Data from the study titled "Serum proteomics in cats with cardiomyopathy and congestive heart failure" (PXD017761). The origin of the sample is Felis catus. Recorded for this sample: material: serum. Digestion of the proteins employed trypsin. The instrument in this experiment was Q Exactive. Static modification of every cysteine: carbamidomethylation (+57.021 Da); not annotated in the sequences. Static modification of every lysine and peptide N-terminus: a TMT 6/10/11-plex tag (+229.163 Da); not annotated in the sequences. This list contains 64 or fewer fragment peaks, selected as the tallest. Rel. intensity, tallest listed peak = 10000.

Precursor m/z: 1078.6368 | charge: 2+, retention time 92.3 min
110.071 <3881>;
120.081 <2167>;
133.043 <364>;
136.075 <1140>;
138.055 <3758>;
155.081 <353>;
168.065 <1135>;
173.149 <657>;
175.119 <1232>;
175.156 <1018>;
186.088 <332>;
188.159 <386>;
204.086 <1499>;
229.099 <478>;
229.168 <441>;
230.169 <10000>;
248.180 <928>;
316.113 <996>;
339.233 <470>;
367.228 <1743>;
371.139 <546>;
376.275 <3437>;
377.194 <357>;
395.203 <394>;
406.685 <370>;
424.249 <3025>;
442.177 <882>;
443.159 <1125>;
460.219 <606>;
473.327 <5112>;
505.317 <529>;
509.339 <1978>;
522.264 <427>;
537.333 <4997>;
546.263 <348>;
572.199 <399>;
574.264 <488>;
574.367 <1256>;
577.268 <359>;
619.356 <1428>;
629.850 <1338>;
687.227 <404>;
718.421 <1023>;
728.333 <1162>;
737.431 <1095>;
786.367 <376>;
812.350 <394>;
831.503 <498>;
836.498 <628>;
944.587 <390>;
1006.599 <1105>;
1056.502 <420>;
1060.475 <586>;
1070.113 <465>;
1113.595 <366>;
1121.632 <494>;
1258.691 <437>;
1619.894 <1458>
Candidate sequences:
1) HGLPFFGQVLLVNEK (firm)
Modified residues: only the fixed ones; Theoretical neutral mass: 2155.2559 Da; Share of listed intensity explained: 49%; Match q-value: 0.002; Taxon: Felis catus; Order not shown by the fragments: P4-Q8
Fragment ions: 110.071 is immonium H, 120.081 is immonium F, 230.169 is intact tag, 339.233 is a1, 367.228 is b1, 376.275 is y1, 424.249 is b2, 505.317 is y2, 509.339 is a3, 537.333 is b3, 619.356 is y3, 718.421 is y4, 831.503 is y5, 944.587 is y6, 1070.113 is precursor-NH3++, 1113.595 is b8